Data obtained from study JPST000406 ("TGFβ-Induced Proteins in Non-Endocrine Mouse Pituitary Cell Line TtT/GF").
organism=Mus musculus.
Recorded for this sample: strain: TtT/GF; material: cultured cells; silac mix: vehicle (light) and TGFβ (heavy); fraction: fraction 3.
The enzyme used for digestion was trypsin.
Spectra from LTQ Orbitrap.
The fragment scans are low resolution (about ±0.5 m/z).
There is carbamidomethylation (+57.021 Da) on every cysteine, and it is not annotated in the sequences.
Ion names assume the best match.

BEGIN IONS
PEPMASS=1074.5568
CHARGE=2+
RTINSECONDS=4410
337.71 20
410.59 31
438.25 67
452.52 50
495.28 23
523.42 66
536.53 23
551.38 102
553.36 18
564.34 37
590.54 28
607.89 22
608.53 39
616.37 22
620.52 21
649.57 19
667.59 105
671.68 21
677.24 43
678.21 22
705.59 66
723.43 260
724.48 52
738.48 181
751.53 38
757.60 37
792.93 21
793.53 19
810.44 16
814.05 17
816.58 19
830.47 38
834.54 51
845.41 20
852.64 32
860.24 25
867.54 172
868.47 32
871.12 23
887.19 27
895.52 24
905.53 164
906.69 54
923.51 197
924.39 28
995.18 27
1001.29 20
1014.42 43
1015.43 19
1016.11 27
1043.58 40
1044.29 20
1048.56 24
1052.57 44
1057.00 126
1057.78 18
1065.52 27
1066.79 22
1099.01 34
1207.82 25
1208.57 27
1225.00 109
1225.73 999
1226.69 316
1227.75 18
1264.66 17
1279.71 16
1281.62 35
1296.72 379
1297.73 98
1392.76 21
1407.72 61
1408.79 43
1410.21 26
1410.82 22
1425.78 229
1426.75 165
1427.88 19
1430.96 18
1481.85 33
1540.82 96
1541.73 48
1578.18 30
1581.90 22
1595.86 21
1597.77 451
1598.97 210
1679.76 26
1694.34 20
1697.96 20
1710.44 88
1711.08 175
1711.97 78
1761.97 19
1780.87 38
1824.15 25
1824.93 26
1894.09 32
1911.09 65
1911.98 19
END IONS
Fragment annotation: 553.36 y5, 667.59 y6 +N, 738.48 y7 +A, 867.54 y8 +E, 1225.73 y11 +PNF, 1296.72 y12 +A, 1425.78 y13 +E, 1540.82 y14 +D, 1597.77 y15 +G, 1711.08 y16 +L, 438.25 b5, 551.38 b6 +L, 608.53 b7 +G, 723.43 b8 +D, 852.64 b9 +E, 923.51 b10 +A, 1281.62 b13 +PNF, 1410.82 b14 +E, 1481.85 b15 +A, 1595.86 b16 +N, 1911.09 b19 +TTI, 1208.57 y11-NH3, 1279.71 y12-NH3, 1407.72 y13-H2O, 590.54 b7-H2O, 705.59 b8-H2O, 834.54 b9-H2O, 905.53 b10-H2O, 1264.66 b13-NH3, 1392.76 b14-H2O, 1679.76 b17-NH3, 1780.87 b18-NH3, 1894.09 b19-NH3, 523.42 a6, 895.52 a10, 724.48 b8 13C, 868.47 y8 13C, 906.69 b10-H2O 13C, 924.39 b10 13C, 1226.69 y11 13C, 1297.73 y12 13C, 1426.75 y13 13C, 1541.73 y14 13C, 1711.97 y16 13C, 1911.98 b19 13C
Call: PGGLLLGDEAPNFEANTTIGR[Label:13C(6)] [high, 99%]
Mods: a heavy SILAC label on R21 | Formula: C87[13C]6H148N26O32 | Calculated mass: 2147.0954 Da | Intensity explained: 74% | Backbone bonds with an ion: 11 of 20 | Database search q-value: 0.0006 | Organism: Mus musculus | Neutral mass: 2147.099 Da | Residues the ladder does not order: P1-L5, P11-F13, T17-I19, G20-R21